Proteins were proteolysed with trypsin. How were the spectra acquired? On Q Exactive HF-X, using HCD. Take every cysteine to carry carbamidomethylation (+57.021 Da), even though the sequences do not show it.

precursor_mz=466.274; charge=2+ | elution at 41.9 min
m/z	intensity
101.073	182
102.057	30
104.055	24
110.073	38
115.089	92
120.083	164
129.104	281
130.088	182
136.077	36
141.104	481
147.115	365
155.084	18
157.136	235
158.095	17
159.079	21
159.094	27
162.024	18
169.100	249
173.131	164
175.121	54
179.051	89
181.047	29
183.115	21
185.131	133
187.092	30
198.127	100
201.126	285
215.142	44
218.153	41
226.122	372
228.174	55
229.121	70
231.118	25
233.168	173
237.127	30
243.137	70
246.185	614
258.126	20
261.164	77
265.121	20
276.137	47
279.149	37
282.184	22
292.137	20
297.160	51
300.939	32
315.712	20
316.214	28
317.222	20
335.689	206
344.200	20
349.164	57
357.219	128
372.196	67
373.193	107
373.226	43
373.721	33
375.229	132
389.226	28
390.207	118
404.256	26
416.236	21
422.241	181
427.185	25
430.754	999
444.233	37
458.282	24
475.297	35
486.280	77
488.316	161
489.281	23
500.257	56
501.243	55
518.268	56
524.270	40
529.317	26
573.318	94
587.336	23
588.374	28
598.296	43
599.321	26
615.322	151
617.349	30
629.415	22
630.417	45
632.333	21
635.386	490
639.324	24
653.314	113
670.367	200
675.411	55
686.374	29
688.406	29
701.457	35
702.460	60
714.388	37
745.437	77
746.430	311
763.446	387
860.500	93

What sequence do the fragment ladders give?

The precursor has m/z 466.274 and charge 2+, which gives a neutral mass of 930.533 Da.

y series, C-terminal residue first, counted from water plus a proton (19.018):
y1 147.115: +128.097 = K
y2 246.185: +99.070 = V
y3 375.229: +129.044 = E
y4 488.316: +113.087 = L/I
y5 635.386: +147.070 = F
y6 763.446: +128.060 = Q
y7 860.500: +97.054 = P
From the last y ion to the whole peptide (MH+): 71.04 = A

b ladder, read from the N-terminal end, beginning with a proton (1.007):
b2 169.100: +168.093 = a gap, perhaps A + P
b3 297.160: +128.060 = Q
b4 444.233: +147.073 = F

The peptide assignment is APQFIEVK, for which the calculated mass is 930.517 Da. The ladders do not distinguish L from I.

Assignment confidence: 0.99
Marked peaks: imm. Q (101.07) | imm. E (102.06) | imm. F (120.08) | y1-H2O (129.10) | y1-NH3 (130.09) | a2 (141.10) | y1 (147.12) | b2 (169.10) | PQ-CO internal (198.13) | EV-CO internal (201.13) | IE-CO internal (215.14) | PQ internal (226.12) | y2-H2O (228.17) | EV internal (229.12) | FI-CO internal (233.17) | IE internal (243.14) | y2 (246.19) | FI internal (261.16) | QF internal (276.14) | b3-H2O (279.15) | b3 (297.16) | y3-H2O (357.22) | FIE-H2O internal (372.20) | PQF internal (373.19) | y6-H2O^2 (373.23) | y3 (375.23) | QFI internal (389.23) | FIE internal (390.21) | a4 (416.24) | y7-NH3^2 (422.24) | y7^2 (430.75) | b4 (444.23) | PQFI internal (486.28) | y4 (488.32) | FIEV internal (489.28) | QFIE internal (518.27) | PQFIE internal (615.32) | y5 (635.39) | PQFIEV internal (714.39) | y6-H2O (745.44) | y6 (763.45) | y7 (860.50)